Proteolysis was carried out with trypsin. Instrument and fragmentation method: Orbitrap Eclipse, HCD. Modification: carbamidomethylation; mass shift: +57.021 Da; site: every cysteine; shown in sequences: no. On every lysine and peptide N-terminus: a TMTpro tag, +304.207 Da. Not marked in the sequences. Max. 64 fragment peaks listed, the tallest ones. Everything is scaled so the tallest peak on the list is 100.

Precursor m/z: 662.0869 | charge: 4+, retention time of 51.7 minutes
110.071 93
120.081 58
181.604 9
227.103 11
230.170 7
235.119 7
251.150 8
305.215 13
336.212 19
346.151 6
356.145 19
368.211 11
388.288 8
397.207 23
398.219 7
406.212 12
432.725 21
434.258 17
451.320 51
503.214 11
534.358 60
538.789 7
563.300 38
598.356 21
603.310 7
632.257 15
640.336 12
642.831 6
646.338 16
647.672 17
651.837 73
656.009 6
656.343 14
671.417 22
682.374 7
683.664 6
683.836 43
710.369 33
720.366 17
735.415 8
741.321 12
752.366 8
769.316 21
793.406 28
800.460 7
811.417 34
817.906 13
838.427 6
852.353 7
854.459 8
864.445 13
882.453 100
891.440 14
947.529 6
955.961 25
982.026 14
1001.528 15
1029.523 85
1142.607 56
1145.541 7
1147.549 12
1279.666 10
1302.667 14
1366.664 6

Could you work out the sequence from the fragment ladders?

Precursor: m/z 662.0869; charge: 4+; neutral mass: 2644.318 Da.

y series, C-terminal end first, starting from the mass of water plus a proton (19.018):
y1 451.320: +432.302 = K(+304.21)
y2 598.356: +147.036 = M(+15.99)
y3 735.415: +137.059 = H
y? 1366.664: +631.249 = a gap that this step does not resolve
From the last y ion to the whole peptide (MH+): 1278.66 = a gap that this step does not resolve

b series (read from the N-terminus; start 1.007, a proton):
b1 434.258: +433.251 = E with the terminal +304.21
b2 563.300: +129.042 = E
b3 710.369: +147.069 = F
b4 811.417: +101.048 = T
b5 882.453: +71.036 = A
b6 1029.523: +147.070 = F
b7 1142.607: +113.084 = L/I
b8 1279.666: +137.059 = H

Result: EEFTAFLH(631.249 Da)HM(+15.99)K, incomplete where a mass is shown. L is written for L/I.

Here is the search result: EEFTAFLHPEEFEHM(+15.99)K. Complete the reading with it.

PEEFE accounts for the 631.249 gap (calc. 631.249).
Calculated mass 2644.313 Da; observed 2644.318 Da.

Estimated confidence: 99%
Matched peaks:
imm H	110.07
imm F	120.08
int. PE	227.10
int. HP	235.12
int. LH	251.15
intact tag	305.22
y3-CH4SO++	336.21
int. PEE	356.15
y3++	368.21
int. FLH	398.22
b1	434.26
y1	451.32
int. PEEF	503.21
y2-CH4SO	534.36
b2	563.30
y2	598.36
int. PEEFE	632.26
b8++	640.34
y8-CH4SO++	651.84
y3-CH4SO	671.42
a3	682.37
y8++	683.84
b3	710.37
y9-CH4SO++	720.37
y3	735.42
y9++	752.37
int. PEEFEH	769.32
b4-H2O	793.41
y4-CH4SO	800.46
b4	811.42
b11++	817.91
a5	854.46
b5	882.45
b12++	891.44
y5-CH4SO	947.53
b13++	955.96
a6	1001.53
b6	1029.52
b7	1142.61
b8	1279.67
y8-CH4SO	1302.67
y8	1366.66